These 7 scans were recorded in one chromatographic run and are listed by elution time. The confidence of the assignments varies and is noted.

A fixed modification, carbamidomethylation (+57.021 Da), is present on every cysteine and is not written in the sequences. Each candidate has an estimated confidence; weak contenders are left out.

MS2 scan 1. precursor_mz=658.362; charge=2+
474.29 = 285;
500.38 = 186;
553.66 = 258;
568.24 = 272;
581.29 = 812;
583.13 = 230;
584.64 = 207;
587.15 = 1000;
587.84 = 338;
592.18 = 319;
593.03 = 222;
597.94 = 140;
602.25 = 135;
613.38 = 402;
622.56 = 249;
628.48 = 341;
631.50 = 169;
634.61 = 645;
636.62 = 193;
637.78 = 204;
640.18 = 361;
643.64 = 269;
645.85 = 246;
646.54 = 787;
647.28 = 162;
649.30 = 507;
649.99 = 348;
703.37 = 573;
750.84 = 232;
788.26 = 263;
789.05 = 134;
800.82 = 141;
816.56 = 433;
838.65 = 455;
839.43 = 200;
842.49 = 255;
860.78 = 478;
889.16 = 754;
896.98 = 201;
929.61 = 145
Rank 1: TGEIVLTQSPGTL
Estimated confidence: good
Modified residues: none; Chemical formula: C57H98N14O21; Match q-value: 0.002; Source protein: Immunoglobulin kappa variable 3-20 (IGKV3-20, P01619); Location: 19-31; Termini: one end was not made by the enzyme; Order taken from the database: T1-V5, P10-L13
Assignments:
474.29 = 285 "y5+";
500.38 = 186 "b5+";
553.66 = 258 "unassigned";
568.24 = 272 "unassigned";
581.29 = 812 "unassigned";
583.13 = 230 "unassigned";
584.64 = 207 "unassigned";
587.15 = 1000 "unassigned";
587.84 = 338 "unassigned";
592.18 = 319 "unassigned";
593.03 = 222 "unassigned";
597.94 = 140 "unassigned";
602.25 = 135 "y6+";
613.38 = 402 "b6+";
622.56 = 249 "unassigned";
628.48 = 341 "unassigned";
631.50 = 169 "unassigned";
634.61 = 645 "unassigned";
636.62 = 193 "unassigned";
637.78 = 204 "unassigned";
640.18 = 361 "unassigned";
643.64 = 269 "unassigned";
645.85 = 246 "unassigned";
646.54 = 787 "unassigned";
647.28 = 162 "unassigned";
649.30 = 507 "prec-H2O++";
649.99 = 348 "unassigned";
703.37 = 573 "y7+";
750.84 = 232 "unassigned";
788.26 = 263 "unassigned";
789.05 = 134 "unassigned";
800.82 = 141 "unassigned";
816.56 = 433 "y8+";
838.65 = 455 "unassigned";
839.43 = 200 "unassigned";
842.49 = 255 "b8+";
860.78 = 478 "unassigned";
889.16 = 754 "unassigned";
896.98 = 201 "unassigned";
929.61 = 145 "b9+"

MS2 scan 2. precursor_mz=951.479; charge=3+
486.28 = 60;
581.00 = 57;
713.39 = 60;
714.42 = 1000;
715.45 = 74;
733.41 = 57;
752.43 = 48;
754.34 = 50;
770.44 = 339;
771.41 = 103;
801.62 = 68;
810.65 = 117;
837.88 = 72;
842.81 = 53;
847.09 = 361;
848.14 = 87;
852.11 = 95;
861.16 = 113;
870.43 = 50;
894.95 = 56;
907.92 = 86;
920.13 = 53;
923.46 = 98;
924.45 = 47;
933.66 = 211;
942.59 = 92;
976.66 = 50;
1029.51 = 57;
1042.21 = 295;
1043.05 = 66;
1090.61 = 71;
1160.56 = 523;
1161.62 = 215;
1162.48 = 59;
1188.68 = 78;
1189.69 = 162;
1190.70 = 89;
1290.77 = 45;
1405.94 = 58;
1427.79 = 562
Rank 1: GVQKEDIPPADLSDQVPDTESETRIL
Estimated confidence: tentative
Assignments:
486.28 = 60 "unassigned";
581.00 = 57 "y10++";
713.39 = 60 "unassigned";
714.42 = 1000 "unassigned";
715.45 = 74 "unassigned";
733.41 = 57 "b14++";
752.43 = 48 "unassigned";
754.34 = 50 "unassigned";
770.44 = 339 "b7+";
771.41 = 103 "b7+ isotope";
801.62 = 68 "unassigned";
810.65 = 117 "unassigned";
837.88 = 72 "b16-H2O++";
842.81 = 53 "unassigned";
847.09 = 361 "b16++";
848.14 = 87 "unassigned";
852.11 = 95 "y15++";
861.16 = 113 "unassigned";
870.43 = 50 "unassigned";
894.95 = 56 "unassigned";
907.92 = 86 "b25+++";
920.13 = 53 "unassigned";
923.46 = 98 "unassigned";
924.45 = 47 "unassigned";
933.66 = 211 "unassigned";
942.59 = 92 "unassigned";
976.66 = 50 "unassigned";
1029.51 = 57 "unassigned";
1042.21 = 295 "y19++";
1043.05 = 66 "unassigned";
1090.61 = 71 "unassigned";
1160.56 = 523 "y10+";
1161.62 = 215 "y10+ isotope";
1162.48 = 59 "unassigned";
1188.68 = 78 "unassigned";
1189.69 = 162 "unassigned";
1190.70 = 89 "unassigned";
1290.77 = 45 "unassigned";
1405.94 = 58 "unassigned";
1427.79 = 562 "unassigned"

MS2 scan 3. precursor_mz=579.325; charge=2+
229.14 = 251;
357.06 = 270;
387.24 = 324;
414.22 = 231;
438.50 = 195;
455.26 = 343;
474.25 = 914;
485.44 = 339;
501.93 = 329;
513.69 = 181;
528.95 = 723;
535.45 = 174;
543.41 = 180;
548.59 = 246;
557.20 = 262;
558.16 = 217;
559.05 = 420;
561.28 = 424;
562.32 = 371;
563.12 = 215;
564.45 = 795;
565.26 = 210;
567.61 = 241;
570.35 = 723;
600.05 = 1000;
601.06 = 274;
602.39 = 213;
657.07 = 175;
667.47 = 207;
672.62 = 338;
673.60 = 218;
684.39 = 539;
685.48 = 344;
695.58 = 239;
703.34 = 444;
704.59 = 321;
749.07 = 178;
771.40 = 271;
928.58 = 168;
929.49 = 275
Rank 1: EIVLTQSPGTL
Estimated confidence: good
Modified residues: none; Chemical formula: C51H88N12O18; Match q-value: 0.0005; Source protein: Immunoglobulin kappa variable 3-20 (IGKV3-20, P01619); Location: 21-31; Termini: one end was not made by the enzyme; Order taken from the database: E1-L4, P8-L11
Assignments:
229.14 = 251 "unassigned";
357.06 = 270 "unassigned";
387.24 = 324 "y4+";
414.22 = 231 "unassigned";
438.50 = 195 "unassigned";
455.26 = 343 "b4+";
474.25 = 914 "y5+";
485.44 = 339 "unassigned";
501.93 = 329 "unassigned";
513.69 = 181 "unassigned";
528.95 = 723 "unassigned";
535.45 = 174 "unassigned";
543.41 = 180 "unassigned";
548.59 = 246 "unassigned";
557.20 = 262 "unassigned";
558.16 = 217 "unassigned";
559.05 = 420 "unassigned";
561.28 = 424 "unassigned";
562.32 = 371 "unassigned";
563.12 = 215 "unassigned";
564.45 = 795 "unassigned";
565.26 = 210 "unassigned";
567.61 = 241 "unassigned";
570.35 = 723 "prec-H2O++";
600.05 = 1000 "unassigned";
601.06 = 274 "unassigned";
602.39 = 213 "y6+";
657.07 = 175 "unassigned";
667.47 = 207 "unassigned";
672.62 = 338 "unassigned";
673.60 = 218 "unassigned";
684.39 = 539 "b6+";
685.48 = 344 "unassigned";
695.58 = 239 "unassigned";
703.34 = 444 "y7+";
704.59 = 321 "unassigned";
749.07 = 178 "unassigned";
771.40 = 271 "b7+";
928.58 = 168 "unassigned";
929.49 = 275 "unassigned"

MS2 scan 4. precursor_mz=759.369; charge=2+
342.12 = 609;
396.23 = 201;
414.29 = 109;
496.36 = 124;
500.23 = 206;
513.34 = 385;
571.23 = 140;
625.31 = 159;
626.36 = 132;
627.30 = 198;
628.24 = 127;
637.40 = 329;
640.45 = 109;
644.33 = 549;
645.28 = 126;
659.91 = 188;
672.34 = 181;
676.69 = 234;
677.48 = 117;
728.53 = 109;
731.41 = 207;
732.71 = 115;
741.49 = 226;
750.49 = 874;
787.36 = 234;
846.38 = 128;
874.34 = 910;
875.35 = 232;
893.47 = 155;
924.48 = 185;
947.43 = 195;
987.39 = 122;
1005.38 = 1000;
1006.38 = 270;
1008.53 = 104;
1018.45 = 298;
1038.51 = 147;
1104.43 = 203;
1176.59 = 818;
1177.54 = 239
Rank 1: IMHQDWLNGKEF
Estimated confidence: good
Modified residues: none; Chemical formula: C69H100N18O19S; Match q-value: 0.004; Termini: one end was not made by the enzyme; Order taken from the database: I1-M2, H3-Q4, W6-L7, G9-F12
Assignments:
342.12 = 609 "unassigned";
396.23 = 201 "unassigned";
414.29 = 109 "unassigned";
496.36 = 124 "unassigned";
500.23 = 206 "unassigned";
513.34 = 385 "unassigned";
571.23 = 140 "unassigned";
625.31 = 159 "b5+";
626.36 = 132 "unassigned";
627.30 = 198 "unassigned";
628.24 = 127 "unassigned";
637.40 = 329 "y10++";
640.45 = 109 "unassigned";
644.33 = 549 "unassigned";
645.28 = 126 "unassigned";
659.91 = 188 "unassigned";
672.34 = 181 "unassigned";
676.69 = 234 "unassigned";
677.48 = 117 "unassigned";
728.53 = 109 "unassigned";
731.41 = 207 "unassigned";
732.71 = 115 "unassigned";
741.49 = 226 "unassigned";
750.49 = 874 "prec-H2O++";
787.36 = 234 "unassigned";
846.38 = 128 "unassigned";
874.34 = 910 "unassigned";
875.35 = 232 "unassigned";
893.47 = 155 "y7+";
924.48 = 185 "b7+";
947.43 = 195 "unassigned";
987.39 = 122 "unassigned";
1005.38 = 1000 "unassigned";
1006.38 = 270 "unassigned";
1008.53 = 104 "y8+";
1018.45 = 298 "unassigned";
1038.51 = 147 "b8+";
1104.43 = 203 "unassigned";
1176.59 = 818 "unassigned";
1177.54 = 239 "unassigned"

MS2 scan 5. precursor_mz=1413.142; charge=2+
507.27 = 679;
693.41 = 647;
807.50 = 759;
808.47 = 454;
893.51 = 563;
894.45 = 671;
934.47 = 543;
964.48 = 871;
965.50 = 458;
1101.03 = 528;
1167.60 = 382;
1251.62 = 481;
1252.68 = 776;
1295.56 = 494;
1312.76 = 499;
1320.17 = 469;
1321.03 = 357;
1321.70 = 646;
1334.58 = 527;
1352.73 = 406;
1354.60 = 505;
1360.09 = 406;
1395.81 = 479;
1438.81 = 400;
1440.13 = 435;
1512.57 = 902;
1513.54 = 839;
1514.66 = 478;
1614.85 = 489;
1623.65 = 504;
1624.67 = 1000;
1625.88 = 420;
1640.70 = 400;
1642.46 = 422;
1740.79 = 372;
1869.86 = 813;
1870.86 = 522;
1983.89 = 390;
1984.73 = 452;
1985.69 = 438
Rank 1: GQGSGPIMLDEVQCTGTEASLADCKSL with an M+1 precursor
Estimated confidence: fair
Could also be: GQ(+0.98)GSGPIMLDEVQCTGTEASLADCKSL, speculative
Source protein: Galectin-3-binding protein (LGALS3BP, Q08380); Location: 80-106
Assignments, taking the likeliest candidate:
507.27 = 679 "y4+";
693.41 = 647 "y6+";
807.50 = 759 "unassigned";
808.47 = 454 "unassigned";
893.51 = 563 "y8+";
894.45 = 671 "unassigned";
934.47 = 543 "unassigned";
964.48 = 871 "y9+";
965.50 = 458 "y9+ isotope";
1101.03 = 528 "unassigned";
1167.60 = 382 "b12-NH3+";
1251.62 = 481 "y12+";
1252.68 = 776 "unassigned";
1295.56 = 494 "unassigned";
1312.76 = 499 "b13+";
1320.17 = 469 "y25++";
1321.03 = 357 "unassigned";
1321.70 = 646 "unassigned";
1334.58 = 527 "unassigned";
1352.73 = 406 "y13+";
1354.60 = 505 "unassigned";
1360.09 = 406 "unassigned";
1395.81 = 479 "unassigned";
1438.81 = 400 "unassigned";
1440.13 = 435 "unassigned";
1512.57 = 902 "y14+";
1513.54 = 839 "y14+ isotope";
1514.66 = 478 "unassigned";
1614.85 = 489 "unassigned";
1623.65 = 504 "unassigned";
1624.67 = 1000 "unassigned";
1625.88 = 420 "unassigned";
1640.70 = 400 "y15+";
1642.46 = 422 "unassigned";
1740.79 = 372 "unassigned";
1869.86 = 813 "unassigned";
1870.86 = 522 "unassigned";
1983.89 = 390 "y18+";
1984.73 = 452 "y18+ isotope";
1985.69 = 438 "unassigned"

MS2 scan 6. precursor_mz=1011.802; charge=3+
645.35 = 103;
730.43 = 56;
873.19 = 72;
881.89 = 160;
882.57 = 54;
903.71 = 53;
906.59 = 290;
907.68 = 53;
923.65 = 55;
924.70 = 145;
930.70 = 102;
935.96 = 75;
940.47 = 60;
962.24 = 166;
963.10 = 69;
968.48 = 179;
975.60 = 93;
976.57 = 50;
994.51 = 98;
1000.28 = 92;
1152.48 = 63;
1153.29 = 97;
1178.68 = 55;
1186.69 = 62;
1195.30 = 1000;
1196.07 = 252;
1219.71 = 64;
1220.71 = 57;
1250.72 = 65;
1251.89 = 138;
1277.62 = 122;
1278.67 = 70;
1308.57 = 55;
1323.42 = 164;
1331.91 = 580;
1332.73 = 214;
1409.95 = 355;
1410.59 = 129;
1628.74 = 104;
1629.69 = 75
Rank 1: SQGVCIPVQDCGCTHN(+0.98)GRYLPVN(+0.98)SSLL
Estimated confidence: fair
Assignments:
645.35 = 103 "b6+";
730.43 = 56 "y7+";
873.19 = 72 "unassigned";
881.89 = 160 "unassigned";
882.57 = 54 "unassigned";
903.71 = 53 "unassigned";
906.59 = 290 "unassigned";
907.68 = 53 "unassigned";
923.65 = 55 "unassigned";
924.70 = 145 "unassigned";
930.70 = 102 "b25+++";
935.96 = 75 "unassigned";
940.47 = 60 "unassigned";
962.24 = 166 "unassigned";
963.10 = 69 "unassigned";
968.48 = 179 "b26+++";
975.60 = 93 "y17++";
976.57 = 50 "unassigned";
994.51 = 98 "unassigned";
1000.28 = 92 "unassigned";
1152.48 = 63 "b20++";
1153.29 = 97 "unassigned";
1178.68 = 55 "unassigned";
1186.69 = 62 "unassigned";
1195.30 = 1000 "y21++";
1196.07 = 252 "unassigned";
1219.71 = 64 "y11+";
1220.71 = 57 "y11+ isotope";
1250.72 = 65 "b22++";
1251.89 = 138 "y22++";
1277.62 = 122 "unassigned";
1278.67 = 70 "unassigned";
1308.57 = 55 "b23++";
1323.42 = 164 "unassigned";
1331.91 = 580 "y23++";
1332.73 = 214 "unassigned";
1409.95 = 355 "y25++";
1410.59 = 129 "unassigned";
1628.74 = 104 "unassigned";
1629.69 = 75 "unassigned"

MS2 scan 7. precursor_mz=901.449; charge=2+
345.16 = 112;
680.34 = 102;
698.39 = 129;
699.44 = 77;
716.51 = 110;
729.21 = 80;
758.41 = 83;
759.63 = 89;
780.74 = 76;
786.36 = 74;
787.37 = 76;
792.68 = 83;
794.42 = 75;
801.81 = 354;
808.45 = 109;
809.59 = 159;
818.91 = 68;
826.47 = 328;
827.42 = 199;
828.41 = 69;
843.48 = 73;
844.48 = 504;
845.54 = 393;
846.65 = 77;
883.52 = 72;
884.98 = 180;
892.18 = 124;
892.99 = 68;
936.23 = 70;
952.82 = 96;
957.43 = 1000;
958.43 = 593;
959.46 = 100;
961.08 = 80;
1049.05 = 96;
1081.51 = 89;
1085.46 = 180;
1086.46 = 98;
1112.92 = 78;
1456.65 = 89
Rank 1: TLTISSLQPEDVATYY with an M+1 precursor
Estimated confidence: tentative
Assignments:
345.16 = 112 "y2+";
680.34 = 102 "unassigned";
698.39 = 129 "b7-H2O+";
699.44 = 77 "unassigned";
716.51 = 110 "b7+";
729.21 = 80 "unassigned";
758.41 = 83 "unassigned";
759.63 = 89 "unassigned";
780.74 = 76 "unassigned";
786.36 = 74 "unassigned";
787.37 = 76 "unassigned";
792.68 = 83 "unassigned";
794.42 = 75 "unassigned";
801.81 = 354 "unassigned";
808.45 = 109 "unassigned";
809.59 = 159 "unassigned";
818.91 = 68 "unassigned";
826.47 = 328 "b8-H2O+";
827.42 = 199 "unassigned";
828.41 = 69 "unassigned";
843.48 = 73 "unassigned";
844.48 = 504 "b8+";
845.54 = 393 "unassigned";
846.65 = 77 "unassigned";
883.52 = 72 "unassigned";
884.98 = 180 "unassigned";
892.18 = 124 "prec-H2O++";
892.99 = 68 "unassigned";
936.23 = 70 "unassigned";
952.82 = 96 "unassigned";
957.43 = 1000 "y8+";
958.43 = 593 "y8+ isotope";
959.46 = 100 "unassigned";
961.08 = 80 "unassigned";
1049.05 = 96 "unassigned";
1081.51 = 89 "unassigned";
1085.46 = 180 "y9+";
1086.46 = 98 "y9+ isotope";
1112.92 = 78 "unassigned";
1456.65 = 89 "b14+"

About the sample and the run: The sample was prepared from Homo sapiens. Experimental condition: method: Orbitrap Fusion Lumos, chymotrypsin digest, CID. Proteolysis was carried out with chymotrypsin. The peptide ions were fragmented by CID. MS2 resolution: low (0.5 m/z tolerance).